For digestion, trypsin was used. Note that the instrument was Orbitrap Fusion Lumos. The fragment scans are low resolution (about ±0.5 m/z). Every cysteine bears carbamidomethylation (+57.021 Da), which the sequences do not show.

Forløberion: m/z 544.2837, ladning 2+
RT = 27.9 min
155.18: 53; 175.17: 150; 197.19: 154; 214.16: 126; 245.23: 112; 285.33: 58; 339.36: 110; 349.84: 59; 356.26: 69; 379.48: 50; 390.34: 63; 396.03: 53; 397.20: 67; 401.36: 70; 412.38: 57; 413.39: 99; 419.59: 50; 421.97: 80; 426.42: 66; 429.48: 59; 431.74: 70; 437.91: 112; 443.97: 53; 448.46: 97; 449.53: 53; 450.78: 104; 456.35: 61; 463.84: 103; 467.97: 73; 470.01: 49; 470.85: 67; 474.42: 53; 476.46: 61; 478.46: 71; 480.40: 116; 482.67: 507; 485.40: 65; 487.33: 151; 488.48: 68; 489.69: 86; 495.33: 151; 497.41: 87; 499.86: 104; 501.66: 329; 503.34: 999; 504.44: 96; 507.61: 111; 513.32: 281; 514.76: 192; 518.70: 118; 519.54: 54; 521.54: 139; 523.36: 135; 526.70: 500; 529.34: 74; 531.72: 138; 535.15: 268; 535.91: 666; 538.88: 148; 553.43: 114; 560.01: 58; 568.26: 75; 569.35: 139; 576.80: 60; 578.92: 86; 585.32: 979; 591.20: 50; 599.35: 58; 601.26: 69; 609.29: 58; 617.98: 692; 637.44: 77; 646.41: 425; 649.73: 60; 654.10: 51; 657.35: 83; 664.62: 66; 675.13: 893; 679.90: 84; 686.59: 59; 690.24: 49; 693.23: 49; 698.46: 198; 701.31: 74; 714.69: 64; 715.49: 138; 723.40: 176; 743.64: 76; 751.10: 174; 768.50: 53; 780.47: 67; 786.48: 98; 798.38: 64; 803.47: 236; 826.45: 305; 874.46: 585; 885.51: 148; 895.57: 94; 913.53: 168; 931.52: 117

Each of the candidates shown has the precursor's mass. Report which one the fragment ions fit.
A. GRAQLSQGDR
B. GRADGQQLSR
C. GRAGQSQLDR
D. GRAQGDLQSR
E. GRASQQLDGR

D, GRAQGDLQSR. Matching the b and y ions to the spectrum gives 11 for A, 11 for B, 11 for C, 17 for D and 8 for E.

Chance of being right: 0.99
Interpreted peaks: 175.17 (y1) | 197.19 (b2-NH3) | 214.16 (b2) | 285.33 (b3) | 390.34 (y3) | 413.39 (b4) | 437.91 (y8²⁺) | 485.40 (y4-H2O) | 503.34 (y4) | 504.44 (y4 iso1) | 568.26 (b6-NH3) | 585.32 (b6) | 657.35 (y6-H2O) | 698.46 (b7) | 803.47 (y7) | 826.45 (b8) | 874.46 (y8) | 885.51 (a9) | 895.57 (b9-H2O) | 913.53 (b9)